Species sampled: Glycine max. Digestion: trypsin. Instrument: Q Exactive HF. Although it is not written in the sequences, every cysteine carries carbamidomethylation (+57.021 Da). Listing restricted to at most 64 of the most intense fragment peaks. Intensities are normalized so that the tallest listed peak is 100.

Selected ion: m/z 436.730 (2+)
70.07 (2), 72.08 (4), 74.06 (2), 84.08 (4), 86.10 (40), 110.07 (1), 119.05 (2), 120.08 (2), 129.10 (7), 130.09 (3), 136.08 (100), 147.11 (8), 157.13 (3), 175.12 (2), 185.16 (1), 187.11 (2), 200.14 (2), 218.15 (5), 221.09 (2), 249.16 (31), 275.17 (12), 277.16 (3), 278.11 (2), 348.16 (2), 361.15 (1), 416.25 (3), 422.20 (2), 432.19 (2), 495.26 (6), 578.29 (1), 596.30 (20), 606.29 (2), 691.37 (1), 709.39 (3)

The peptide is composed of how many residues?
Number of residues: 8.

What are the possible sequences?
YLTGYGAK
Conf.: confident

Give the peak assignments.
136.08 (Imm-Y), 86.10 (Imm-L/I), 249.16 (a2), 596.30 (y6), 275.17 (y3), 147.11 (y1), 129.10 (y1-H2O), 495.26 (y5), 218.15 (y2), 84.08 (Imm-K-NH3), 130.09 (y1-NH3), 709.39 (y7), 277.16 (b2), 221.09 (internal-GY), 278.11 (internal-GYG), 74.06 (Imm-T), 200.14 (y2-H2O), 691.37 (y7-H2O), 578.29 (y6-H2O)

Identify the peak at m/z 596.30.
Assignment for m/z 596.30: y6, i.e. the last 6 residues (TGYGAK), charge 1+.

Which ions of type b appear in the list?
b2.

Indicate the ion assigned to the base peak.
The signal at m/z 136.08 corresponds to Imm-Y, namely the immonium ion of tyrosine.

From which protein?
Phosphoglycerate kinase (LOC100802480, A0A368UH36), residues 51 to 58.